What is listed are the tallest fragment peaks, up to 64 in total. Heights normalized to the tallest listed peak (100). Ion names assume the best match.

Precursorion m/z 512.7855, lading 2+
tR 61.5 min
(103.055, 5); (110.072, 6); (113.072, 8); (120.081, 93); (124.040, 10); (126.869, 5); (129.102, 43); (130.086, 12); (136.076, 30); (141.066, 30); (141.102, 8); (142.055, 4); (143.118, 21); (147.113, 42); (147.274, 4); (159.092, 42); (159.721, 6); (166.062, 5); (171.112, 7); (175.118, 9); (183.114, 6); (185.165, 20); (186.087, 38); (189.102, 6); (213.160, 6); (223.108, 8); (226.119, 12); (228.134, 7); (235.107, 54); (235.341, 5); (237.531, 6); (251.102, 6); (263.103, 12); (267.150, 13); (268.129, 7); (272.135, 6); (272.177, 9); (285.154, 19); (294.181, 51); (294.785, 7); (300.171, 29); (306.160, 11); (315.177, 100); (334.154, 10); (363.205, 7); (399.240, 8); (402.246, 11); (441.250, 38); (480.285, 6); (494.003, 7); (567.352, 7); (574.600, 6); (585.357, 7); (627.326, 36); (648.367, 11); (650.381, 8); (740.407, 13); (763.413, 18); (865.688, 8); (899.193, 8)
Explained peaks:
147.113	y1 +K
294.181	y2 +F
441.250	y3 +F
627.326	y4 +W
740.407	y5 +I
186.087	b2 +NA
285.154	b3 +V
129.102	y1-H2O
130.086	y1-NH3
267.150	b3-H2O
268.129	b3-NH3
399.240	internal-VIW
120.081	imm F
159.092	imm W
Peptide call: NAVIWFFK [almost certain, 99%]
Chemical formula: C53H73N11O10
Explained intensity: 44%
Bonds covered: 6 of 7
Measured neutral mass: 1023.556 Da

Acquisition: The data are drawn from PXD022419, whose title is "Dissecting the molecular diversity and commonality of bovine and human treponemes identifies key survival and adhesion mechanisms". Conditions of this sample: organism: Treponema pedis; material: cell pellet. Proteolysis: trypsin. Acquisition was done on Q Exactive.